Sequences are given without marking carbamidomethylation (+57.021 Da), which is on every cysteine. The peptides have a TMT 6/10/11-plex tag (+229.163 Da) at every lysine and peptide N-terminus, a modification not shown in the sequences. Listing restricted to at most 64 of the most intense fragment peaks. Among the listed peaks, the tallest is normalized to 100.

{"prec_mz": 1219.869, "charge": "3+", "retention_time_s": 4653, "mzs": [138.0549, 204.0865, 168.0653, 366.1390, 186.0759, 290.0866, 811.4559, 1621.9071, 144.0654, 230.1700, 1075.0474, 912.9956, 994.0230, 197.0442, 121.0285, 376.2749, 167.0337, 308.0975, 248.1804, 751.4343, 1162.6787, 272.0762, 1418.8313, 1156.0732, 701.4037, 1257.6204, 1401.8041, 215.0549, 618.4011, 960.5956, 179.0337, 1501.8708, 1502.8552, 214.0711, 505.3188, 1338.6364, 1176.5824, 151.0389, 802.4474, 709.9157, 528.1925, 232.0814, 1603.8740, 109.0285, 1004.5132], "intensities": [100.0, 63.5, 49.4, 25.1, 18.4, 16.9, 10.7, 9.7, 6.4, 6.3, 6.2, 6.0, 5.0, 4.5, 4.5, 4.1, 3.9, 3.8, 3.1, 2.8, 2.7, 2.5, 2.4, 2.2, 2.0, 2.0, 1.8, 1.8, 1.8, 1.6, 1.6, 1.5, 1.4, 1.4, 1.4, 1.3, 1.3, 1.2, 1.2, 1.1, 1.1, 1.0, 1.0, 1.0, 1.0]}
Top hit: N(HexNAc4Hex5NeuGc2)DTQILEK selected as M+2
Confidence: 90%
Modifications: an N-glycan of composition HexNAc4Hex5NeuGc2 on N1; Molecular formula: C140[13C]8H245N19[15N]2O83; Bonds covered: 4 of 7; Observed mass: 3656.585 Da (M+2 peak); Residues the ladder does not order: N1-D2, T3-I5
Fragment assignments: 138.0549 ox HexNAc fragment, 144.0654 ox HexNAc fragment, 168.0653 ox HexNAc-2H2O, 186.0759 ox HexNAc-H2O, 204.0865 ox HexNAc, 230.1700 intact tag, 290.0866 ox NeuGc-H2O, 308.0975 ox NeuGc, 366.1390 ox HexHexNAc, 376.2749 y1, 505.3188 y2, 528.1925 ox Hex2HexNAc, 618.4011 y3, 709.9157 Y0(2+), 811.4559 Y1(2+), 912.9956 Y2(2+), 960.5956 y6, 994.0230 Y3(2+), 1075.0474 Y4(2+), 1156.0732 Y5(2+), 1418.8313 Y0, 1621.9071 Y1

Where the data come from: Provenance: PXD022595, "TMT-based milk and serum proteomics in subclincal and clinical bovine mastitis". Species sampled: Bos taurus. BCA protein assay; 35 µg protein reduced (DTT), alkylated (IAA), acetone-precipitated, trypsin-digested; TMT sixplex labelling with pooled internal standard; DDA LC-MS/MS on Q Exactive. Conditions of this sample: material: serum. Cleaved with trypsin. Which instrument? Q Exactive.